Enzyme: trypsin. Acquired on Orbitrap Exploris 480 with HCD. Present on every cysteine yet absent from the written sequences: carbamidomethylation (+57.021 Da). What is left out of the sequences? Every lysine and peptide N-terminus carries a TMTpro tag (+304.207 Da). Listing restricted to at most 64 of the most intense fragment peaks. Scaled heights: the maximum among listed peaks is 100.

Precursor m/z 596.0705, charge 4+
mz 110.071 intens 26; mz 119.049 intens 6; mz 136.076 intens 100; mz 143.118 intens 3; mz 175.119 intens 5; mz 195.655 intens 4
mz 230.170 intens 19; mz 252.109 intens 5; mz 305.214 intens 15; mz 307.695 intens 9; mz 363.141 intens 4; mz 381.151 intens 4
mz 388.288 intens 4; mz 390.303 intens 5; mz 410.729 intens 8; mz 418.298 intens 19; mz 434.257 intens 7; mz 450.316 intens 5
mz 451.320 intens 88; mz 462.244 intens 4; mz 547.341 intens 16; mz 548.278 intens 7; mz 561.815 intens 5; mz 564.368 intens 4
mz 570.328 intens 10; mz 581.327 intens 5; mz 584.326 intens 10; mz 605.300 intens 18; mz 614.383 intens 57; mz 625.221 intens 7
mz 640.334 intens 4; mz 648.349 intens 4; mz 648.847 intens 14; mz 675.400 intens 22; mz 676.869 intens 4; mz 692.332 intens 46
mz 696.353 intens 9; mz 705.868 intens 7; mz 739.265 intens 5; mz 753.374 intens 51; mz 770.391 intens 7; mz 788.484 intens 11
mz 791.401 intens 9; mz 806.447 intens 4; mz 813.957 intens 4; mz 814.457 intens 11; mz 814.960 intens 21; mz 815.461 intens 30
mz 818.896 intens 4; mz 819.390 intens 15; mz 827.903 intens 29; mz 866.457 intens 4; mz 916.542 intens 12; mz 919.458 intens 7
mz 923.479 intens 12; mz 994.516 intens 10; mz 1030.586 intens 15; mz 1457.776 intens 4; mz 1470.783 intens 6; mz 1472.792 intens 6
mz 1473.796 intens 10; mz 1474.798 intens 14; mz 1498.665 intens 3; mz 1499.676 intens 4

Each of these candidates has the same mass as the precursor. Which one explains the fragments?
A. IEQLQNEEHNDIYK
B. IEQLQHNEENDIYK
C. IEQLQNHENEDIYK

Answer: C
How many b and y ions match? 11 for A, 12 for B and 14 for C.

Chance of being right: 0.99
Assigned peaks: 110.071 [Imm-H], 136.076 [Imm-Y], 252.109 [internal NH], 305.214 [intact tag], 307.695 [y2^2], 363.141 [internal NHE-H2O], 381.151 [internal NHE], 390.303 [a1], 418.298 [b1], 451.320 [y1], 547.341 [b2], 584.326 [b7^2], 614.383 [y2], 640.334 [b8-NH3^2], 648.847 [b8^2], 675.400 [b3], 705.868 [b9^2], 770.391 [b10^2], 788.484 [b4], 818.896 [b11-H2O^2], 819.390 [b11-NH3^2], 827.903 [b11^2], 916.542 [b5], 1030.586 [b6]
Probable second peptide in the scan: EFDGIGAVSGGGATSR [z=3] - 175.119 [y1], 548.278 [y6], 581.327 [b2], 605.300 [y7], 692.332 [y8], 696.353 [b3], 753.374 [b4], 791.401 [y9], 866.457 [b5], 919.458 [y11], 923.479 [b6], 994.516 [b7]